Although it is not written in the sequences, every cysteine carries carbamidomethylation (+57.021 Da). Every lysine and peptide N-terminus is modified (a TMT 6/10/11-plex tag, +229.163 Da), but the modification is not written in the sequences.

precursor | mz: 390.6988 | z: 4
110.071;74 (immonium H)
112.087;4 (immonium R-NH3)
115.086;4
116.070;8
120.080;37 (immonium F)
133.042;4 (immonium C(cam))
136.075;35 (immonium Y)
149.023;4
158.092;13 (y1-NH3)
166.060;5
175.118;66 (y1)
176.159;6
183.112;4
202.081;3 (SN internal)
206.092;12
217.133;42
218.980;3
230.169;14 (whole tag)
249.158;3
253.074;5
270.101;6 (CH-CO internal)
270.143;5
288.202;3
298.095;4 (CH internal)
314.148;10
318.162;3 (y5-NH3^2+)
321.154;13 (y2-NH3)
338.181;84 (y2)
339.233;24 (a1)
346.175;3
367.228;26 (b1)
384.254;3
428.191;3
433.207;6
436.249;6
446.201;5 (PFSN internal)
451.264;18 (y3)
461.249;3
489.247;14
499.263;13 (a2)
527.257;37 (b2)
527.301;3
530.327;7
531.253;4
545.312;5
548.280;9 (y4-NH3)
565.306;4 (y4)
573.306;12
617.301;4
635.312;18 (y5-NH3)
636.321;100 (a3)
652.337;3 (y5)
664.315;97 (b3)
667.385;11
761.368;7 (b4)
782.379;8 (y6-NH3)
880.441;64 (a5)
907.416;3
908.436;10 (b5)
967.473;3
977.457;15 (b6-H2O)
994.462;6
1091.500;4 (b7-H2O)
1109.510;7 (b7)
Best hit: HCHPFSNLYR [0.99]
Mods: only the fixed ones
Calculated mass: 1558.7666 Da
Backbone bonds with an ion: 9 of 9
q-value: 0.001
Protein's organism: Nematostella vectensis
Stretches of unproven order: none

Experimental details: The sample was prepared from Nematostella vectensis. Sample details: material: decellularized mesoglea (extracellular matrix). Protease: trypsin. The data come from Q Exactive.